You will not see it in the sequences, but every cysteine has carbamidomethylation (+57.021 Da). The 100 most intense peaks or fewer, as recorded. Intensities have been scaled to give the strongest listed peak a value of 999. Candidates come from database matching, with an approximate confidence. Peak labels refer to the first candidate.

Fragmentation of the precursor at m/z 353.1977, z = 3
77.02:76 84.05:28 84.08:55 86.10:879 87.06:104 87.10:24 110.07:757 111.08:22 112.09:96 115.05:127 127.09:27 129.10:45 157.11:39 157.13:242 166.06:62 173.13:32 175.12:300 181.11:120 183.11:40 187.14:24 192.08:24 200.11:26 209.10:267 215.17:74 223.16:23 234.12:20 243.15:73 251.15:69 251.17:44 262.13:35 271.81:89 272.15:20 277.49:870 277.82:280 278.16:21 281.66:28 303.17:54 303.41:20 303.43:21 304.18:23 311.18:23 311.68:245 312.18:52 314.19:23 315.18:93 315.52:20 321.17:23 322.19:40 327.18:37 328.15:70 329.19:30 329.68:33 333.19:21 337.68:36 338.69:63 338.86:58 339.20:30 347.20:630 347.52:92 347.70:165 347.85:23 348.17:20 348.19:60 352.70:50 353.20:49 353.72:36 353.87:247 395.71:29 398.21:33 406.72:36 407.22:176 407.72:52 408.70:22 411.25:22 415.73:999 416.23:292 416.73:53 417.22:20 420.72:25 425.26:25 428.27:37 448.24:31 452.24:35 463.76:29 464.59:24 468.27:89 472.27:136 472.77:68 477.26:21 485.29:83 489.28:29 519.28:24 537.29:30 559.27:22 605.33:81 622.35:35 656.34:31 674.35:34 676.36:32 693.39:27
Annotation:
mz,ion
86.10,imm. L/I
87.06,a1
87.10,imm. L/I+i
110.07,imm. H
111.08,imm. H+i
112.09,imm. R-NH3
115.05,b1
157.11,y1-H2O
175.12,y1
181.11,int HA-CO
209.10,int HA
223.16,int IH-CO
243.15,y4(2+)
251.15,int IH
277.49,y7(3+)
277.82,y7(3+)+i
278.16,y7(3+)+2i
303.17,y5-NH3(2+)
311.18,int GPR
311.68,y5(2+)
312.18,y5(2+)+i
315.18,y8(3+)
315.52,y8(3+)+i
322.19,int IHA
338.69,y6-NH3(2+)
347.20,y6(2+)
347.52,precursor-NH3(3+)
347.70,y6(2+)+i
347.85,precursor-NH3(3+)+i
353.20,precursor(3+)
407.22,y7-NH3(2+)
407.72,y7-NH3(2+)+i
411.25,y3-NH3
415.73,y7(2+)
416.23,y7(2+)+i
416.73,y7(2+)+2i
428.27,y3
448.24,int HGPR
463.76,y8-NH3(2+)
468.27,y4-NH3
472.27,y8(2+)
472.77,y8(2+)+i
485.29,y4
605.33,y5-NH3
622.35,y5
676.36,y6-NH3
693.39,y6
First choice: [+43.0058]-AIHAHGPRR
Posterior probability: 85%
Lower-ranked matches: another sequence or form [15%]
PTMs: carbamylation on the N-terminus
Formula: C44H72N20O11
Error: +2.2 ppm
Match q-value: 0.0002
Protein: Acetoacetate metabolism regulatory protein AtoC (atoC, A0A0S4KYD8)

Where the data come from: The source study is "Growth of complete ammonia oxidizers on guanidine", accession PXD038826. Derived from Candidatus Nitrospira inopinata. Enzyme: trypsin. Measured on Q Exactive HF (HCD).